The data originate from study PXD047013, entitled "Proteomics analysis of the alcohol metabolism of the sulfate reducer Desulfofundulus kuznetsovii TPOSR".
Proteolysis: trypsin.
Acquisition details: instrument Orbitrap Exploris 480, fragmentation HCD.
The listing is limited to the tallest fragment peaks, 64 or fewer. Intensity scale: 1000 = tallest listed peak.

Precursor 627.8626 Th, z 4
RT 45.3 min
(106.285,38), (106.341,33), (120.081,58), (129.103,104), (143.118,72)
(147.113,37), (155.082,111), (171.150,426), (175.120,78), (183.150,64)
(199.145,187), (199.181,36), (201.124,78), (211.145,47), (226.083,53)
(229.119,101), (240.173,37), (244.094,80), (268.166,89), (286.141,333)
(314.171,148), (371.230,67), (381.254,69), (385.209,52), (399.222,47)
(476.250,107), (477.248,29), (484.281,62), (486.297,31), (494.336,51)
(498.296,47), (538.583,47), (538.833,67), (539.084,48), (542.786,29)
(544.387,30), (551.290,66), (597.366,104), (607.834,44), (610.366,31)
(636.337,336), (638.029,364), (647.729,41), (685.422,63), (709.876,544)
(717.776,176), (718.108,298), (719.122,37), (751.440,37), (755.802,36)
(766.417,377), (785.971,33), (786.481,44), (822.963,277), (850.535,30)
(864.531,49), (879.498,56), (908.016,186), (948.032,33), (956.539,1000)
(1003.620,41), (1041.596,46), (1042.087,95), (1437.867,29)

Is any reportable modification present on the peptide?
None to report.

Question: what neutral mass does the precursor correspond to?
The neutral mass is 2507.421 Da, from (m/z − 1.00728) × 4.

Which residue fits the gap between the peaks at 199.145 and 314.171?
The separation is 115.026, consistent with aspartate (D) at residue mass 115.027.

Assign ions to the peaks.
m/z 120.081: immonium F
m/z 155.082: internal-PG
m/z 171.150: a2
m/z 175.120: y1
m/z 183.150: internal-IP-CO
m/z 199.145: b2
m/z 201.124: internal-DL-CO
m/z 211.145: internal-IP
m/z 229.119: internal-DL
m/z 268.166: internal-GIP
m/z 286.141: internal-DLG
m/z 314.171: b3
m/z 381.254: internal-LGIP
m/z 385.209: internal-VDLG
m/z 476.250: y4
m/z 484.281: b5
m/z 494.336: internal-PGILL
m/z 542.786: y9-NH3++
m/z 551.290: y9++
m/z 597.366: b6
m/z 607.834: y10++
m/z 636.337: y11++
m/z 638.029: y17+++
m/z 709.876: y12++
m/z 751.440: b8
m/z 766.417: y13++
m/z 822.963: y14++
m/z 864.531: b9
m/z 879.498: y15++
m/z 908.016: y16++
m/z 948.032: y17-NH3++
m/z 956.539: y17++
m/z 1041.596: y19++

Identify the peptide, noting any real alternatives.
VVDLGIPGILLFGIPREKDETAR (99%)

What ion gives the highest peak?
The peak at m/z 956.539 comes from y17++, that is, the last 17 residues (PGILLFGIPREKDETAR), charge 2+.